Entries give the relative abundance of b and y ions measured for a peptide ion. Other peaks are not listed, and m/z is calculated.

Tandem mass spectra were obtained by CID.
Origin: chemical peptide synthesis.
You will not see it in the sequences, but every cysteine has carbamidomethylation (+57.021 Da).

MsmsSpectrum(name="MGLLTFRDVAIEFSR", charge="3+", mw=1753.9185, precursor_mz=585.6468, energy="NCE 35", ions=[(1346.714, 0.01, "b12"), (1217.671, 0.01, "b11"), (1104.587, 0.11, "b10"), (1092.580, 0.01, "y9"), (1033.550, 0.04, "b9"), (936.479, 0.02, "y8"), (934.482, 0.03, "b8"), (821.452, 0.04, "y7"), (819.455, 0.02, "b7"), (812.446, 0.71, "y14 2+"), (783.936, 0.15, "y13 2+"), (747.395, 0.04, "b13 2+"), (727.394, 0.80, "y12 2+"), (722.383, 0.34, "y6"), (673.860, 0.22, "b12 2+"), (670.852, 1.00, "y11 2+"), (663.353, 0.02, "b6"), (651.346, 0.35, "y5"), (620.328, 0.32, "y10 2+"), (609.339, 0.11, "b11 2+"), (552.797, 0.37, "b10 2+"), (546.793, 0.08, "y9 2+"), (538.262, 0.49, "y4"), (517.279, 0.31, "b9 2+"), (516.285, 0.05, "b5"), (467.744, 0.04, "b8 2+"), (415.237, 0.08, "b4"), (411.229, 0.03, "y7 2+"), (410.231, 0.07, "b7 2+"), (409.219, 0.22, "y3"), (361.695, 0.02, "y6 2+"), (326.177, 0.08, "y5 2+"), (302.153, 0.18, "b3"), (269.635, 0.01, "y4 2+"), (262.151, 0.02, "y2"), (205.113, 0.01, "y3 2+"), (189.069, 0.05, "b2"), (175.119, 0.01, "y1")])

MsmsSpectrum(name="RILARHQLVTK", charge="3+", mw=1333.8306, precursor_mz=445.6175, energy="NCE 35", ions=[(1065.653, 0.01, "y9"), (988.616, 0.01, "b8"), (881.532, 0.01, "y7"), (875.532, 0.01, "b7"), (747.474, 0.01, "b6"), (725.430, 0.03, "y6"), (610.415, 0.03, "b5"), (594.870, 1.00, "b10 2+"), (589.872, 0.07, "y10 2+"), (588.372, 0.03, "y5"), (544.346, 0.96, "b9 2+"), (533.330, 0.03, "y9 2+"), (494.812, 0.44, "b8 2+"), (476.788, 0.01, "y8 2+"), (460.313, 0.03, "y4"), (454.314, 0.03, "b4"), (438.270, 0.17, "b7 2+"), (383.277, 0.02, "b3"), (363.219, 0.05, "y6 2+"), (347.229, 0.04, "y3"), (305.711, 0.10, "b5 2+"), (294.689, 0.01, "y5 2+"), (270.192, 0.01, "b2"), (248.160, 0.15, "y2"), (192.142, 0.01, "b3 2+"), (174.118, 0.01, "y3 2+"), (147.113, 0.10, "y1")])

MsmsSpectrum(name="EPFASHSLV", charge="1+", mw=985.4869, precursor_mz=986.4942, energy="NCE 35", ions=[(869.415, 1.00, "b8"), (857.452, 0.46, "y8"), (760.399, 0.24, "y7"), (756.331, 0.34, "b7"), (669.299, 0.26, "b6"), (613.330, 0.23, "y6"), (542.293, 0.17, "y5"), (532.240, 0.02, "b5"), (455.261, 0.21, "y4"), (445.208, 0.01, "b4"), (374.171, 0.01, "b3"), (318.202, 0.01, "y3")])

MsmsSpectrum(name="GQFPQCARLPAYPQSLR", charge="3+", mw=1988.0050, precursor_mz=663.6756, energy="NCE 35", ions=[(1226.610, 0.01, "b11"), (1155.573, 0.01, "b10"), (1058.520, 0.02, "b9"), (1044.584, 0.01, "y9"), (966.499, 0.01, "y16 2+"), (945.436, 0.01, "b8"), (931.500, 0.08, "y8"), (907.954, 0.02, "b16 2+"), (902.470, 0.45, "y15 2+"), (851.412, 0.01, "b15 2+"), (834.447, 0.01, "y7"), (828.936, 1.00, "y14 2+"), (789.335, 0.01, "b7"), (780.409, 0.04, "y13 2+"), (763.410, 0.03, "y6"), (718.298, 0.03, "b6"), (716.380, 0.06, "y12 2+"), (695.340, 0.07, "b12 2+"), (636.365, 0.12, "y11 2+"), (613.809, 0.07, "b11 2+"), (600.346, 0.11, "y5"), (578.290, 0.24, "b10 2+"), (558.267, 0.58, "b5"), (529.764, 0.12, "b9 2+"), (503.294, 0.01, "y4"), (473.222, 0.04, "b8 2+"), (466.253, 0.07, "y8 2+"), (430.208, 0.01, "b4"), (382.208, 0.01, "y6 2+"), (375.235, 0.01, "y3"), (333.156, 0.09, "b3"), (300.677, 0.01, "y5 2+"), (288.203, 0.03, "y2"), (252.150, 0.01, "y4 2+"), (186.087, 0.01, "b2")])

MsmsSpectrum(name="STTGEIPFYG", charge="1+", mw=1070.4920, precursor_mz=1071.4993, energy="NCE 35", ions=[(996.467, 0.62, "b9"), (984.467, 0.01, "y9"), (883.420, 0.14, "y8"), (833.404, 0.12, "b8"), (782.372, 0.01, "y7"), (725.350, 0.01, "y6"), (686.336, 0.02, "b7"), (596.308, 0.09, "y5"), (589.283, 0.13, "b6"), (483.224, 1.00, "y4"), (476.199, 0.02, "b5"), (386.171, 0.01, "y3"), (347.156, 0.01, "b4")])

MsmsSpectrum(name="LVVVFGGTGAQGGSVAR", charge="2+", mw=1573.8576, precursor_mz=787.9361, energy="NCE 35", ions=[(1400.753, 0.07, "b16"), (1362.712, 0.05, "y15"), (1329.716, 0.07, "b15"), (1263.644, 0.17, "y14"), (1230.648, 0.05, "b14"), (1164.576, 0.69, "y13"), (1143.616, 0.06, "b13"), (1086.594, 0.08, "b12"), (1029.573, 0.24, "b11"), (1017.507, 1.00, "y12"), (960.486, 0.45, "y11"), (903.464, 0.21, "y10"), (901.514, 0.15, "b10"), (830.477, 0.06, "b9"), (802.417, 0.57, "y9"), (773.456, 0.19, "b8"), (745.395, 0.25, "y8"), (731.394, 0.02, "y16 2+"), (681.860, 0.35, "y15 2+"), (674.358, 0.36, "y7"), (672.408, 0.17, "b7"), (632.326, 0.29, "y14 2+"), (615.386, 0.16, "b6"), (582.791, 0.16, "y13 2+"), (558.365, 0.21, "b5"), (546.299, 0.49, "y6"), (509.257, 0.02, "y12 2+"), (489.278, 0.11, "y5"), (480.746, 0.01, "y11 2+"), (452.236, 0.01, "y10 2+"), (432.257, 0.10, "y4"), (411.297, 0.14, "b4"), (401.712, 0.01, "y9 2+"), (373.201, 0.01, "y8 2+"), (345.224, 0.05, "y3"), (312.228, 0.15, "b3"), (246.156, 0.05, "y2")])